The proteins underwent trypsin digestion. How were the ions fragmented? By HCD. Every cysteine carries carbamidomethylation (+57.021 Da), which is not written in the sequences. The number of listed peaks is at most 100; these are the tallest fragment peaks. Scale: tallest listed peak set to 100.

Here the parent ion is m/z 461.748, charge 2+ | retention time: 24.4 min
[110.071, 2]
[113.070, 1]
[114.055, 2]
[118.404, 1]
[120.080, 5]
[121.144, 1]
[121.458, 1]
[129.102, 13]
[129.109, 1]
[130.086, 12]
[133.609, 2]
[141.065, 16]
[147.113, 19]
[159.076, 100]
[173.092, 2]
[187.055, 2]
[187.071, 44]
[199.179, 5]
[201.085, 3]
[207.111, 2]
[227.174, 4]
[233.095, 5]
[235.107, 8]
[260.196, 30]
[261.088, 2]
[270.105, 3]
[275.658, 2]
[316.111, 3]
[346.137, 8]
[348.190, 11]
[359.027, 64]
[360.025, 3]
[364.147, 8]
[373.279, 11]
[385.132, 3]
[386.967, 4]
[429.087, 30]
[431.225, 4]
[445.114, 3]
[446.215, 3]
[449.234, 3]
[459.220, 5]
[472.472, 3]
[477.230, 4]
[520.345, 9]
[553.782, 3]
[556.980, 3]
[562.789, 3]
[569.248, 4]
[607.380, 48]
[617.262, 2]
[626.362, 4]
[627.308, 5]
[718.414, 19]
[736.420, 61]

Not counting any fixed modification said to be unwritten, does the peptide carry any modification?
Nope.

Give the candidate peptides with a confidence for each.
DAESFLLK (confidence 0.99)

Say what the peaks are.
[(120.080, "imm. F"), (129.102, "y1-H2O"), (130.086, "y1-NH3"), (147.113, "y1"), (159.076, "a2"), (173.092, "internal AE-CO"), (187.071, "b2"), (199.179, "internal LL-CO"), (201.085, "internal AE"), (207.111, "internal SF-CO"), (227.174, "internal LL"), (235.107, "internal SF"), (260.196, "y2"), (316.111, "b3"), (346.137, "internal ESF-H2O"), (348.190, "internal SFL"), (364.147, "internal ESF"), (373.279, "y3"), (385.132, "b4-H2O"), (477.230, "internal ESFL"), (520.345, "y4"), (607.380, "y5"), (718.414, "y6-H2O"), (736.420, "y6")]

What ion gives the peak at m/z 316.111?
That peak, m/z 316.111, is b3: the first 3 residues (DAE), charge 1+.